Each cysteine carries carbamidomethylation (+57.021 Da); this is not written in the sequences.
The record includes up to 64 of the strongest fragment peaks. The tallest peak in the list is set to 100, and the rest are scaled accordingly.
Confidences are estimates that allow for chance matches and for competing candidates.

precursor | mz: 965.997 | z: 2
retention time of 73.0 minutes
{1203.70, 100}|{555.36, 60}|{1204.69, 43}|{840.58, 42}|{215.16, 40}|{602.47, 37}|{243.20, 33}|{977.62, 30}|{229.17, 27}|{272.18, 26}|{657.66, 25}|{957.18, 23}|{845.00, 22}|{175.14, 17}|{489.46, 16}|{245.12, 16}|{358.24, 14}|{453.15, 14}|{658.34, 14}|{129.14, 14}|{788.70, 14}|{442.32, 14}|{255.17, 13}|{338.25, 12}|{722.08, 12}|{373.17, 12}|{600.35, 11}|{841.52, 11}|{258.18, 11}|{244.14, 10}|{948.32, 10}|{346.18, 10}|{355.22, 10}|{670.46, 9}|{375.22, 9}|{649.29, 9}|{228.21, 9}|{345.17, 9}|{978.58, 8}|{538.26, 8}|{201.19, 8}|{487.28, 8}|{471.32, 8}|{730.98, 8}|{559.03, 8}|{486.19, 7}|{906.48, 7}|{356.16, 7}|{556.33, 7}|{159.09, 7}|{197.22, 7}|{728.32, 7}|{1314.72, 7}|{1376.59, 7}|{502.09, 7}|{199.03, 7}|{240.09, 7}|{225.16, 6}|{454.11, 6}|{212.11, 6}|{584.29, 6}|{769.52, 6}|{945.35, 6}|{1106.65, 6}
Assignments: 175.14 (y1+ +R) | 272.18 (y2+ +P) | 442.32 (y4+ +GL) | 555.36 (y5+ +L) | 670.46 (y6+ +D) | 840.58 (y8+ +GL) | 977.62 (y9+ +H) | 489.46 (y9++) | 1106.65 (y10+ +E) | 1203.70 (y11+ +P) | 602.47 (y11++) | 730.98 (y13++ +EQ) | 788.70 (y14++ +D) | 845.00 (y15++ +L) | 243.20 (b2+ +EI) | 471.32 (b4+ +LD) | 600.35 (b5+ +E) | 728.32 (b6+ +Q) | 1376.59 (b12+) | 255.17 (y2-NH3+) | 1314.72 (y12-NH3+) | 722.08 (y13-H2O++) | 225.16 (b2-H2O+) | 338.25 (b3-H2O+) | 453.15 (b4-H2O+) | 215.16 (a2+) | 957.18 (precursor-H2O++) | 556.33 (y5+ M+1) | 841.52 (y8+ M+1) | 978.58 (y9+ M+1) | 1204.69 (y11+ M+1)
Top candidate: EILDEQPEHGLDLGLPR, probability 99%
Formula: C84H135N23O29
From protein: Phosphoenolpyruvate carboxylase (ppc, A0QWX4)
Protein positions: 360-376
Organism: Mycolicibacterium smegmatis
Measured neutral mass: 1929.979 Da

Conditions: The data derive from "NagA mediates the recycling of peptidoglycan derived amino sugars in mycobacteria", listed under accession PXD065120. Taxon: Mycolicibacterium smegmatis. Recorded for this sample: material: whole cells; medium: Middlebrook 7H9; time: mid-exponential phase (OD600 0.8); genotype: wild type. Enzyme used for proteolysis: trypsin. The mass spectrometer used for acquisition was Orbitrap Fusion. Low-resolution MS/MS; allow 0.5 m/z on fragment masses.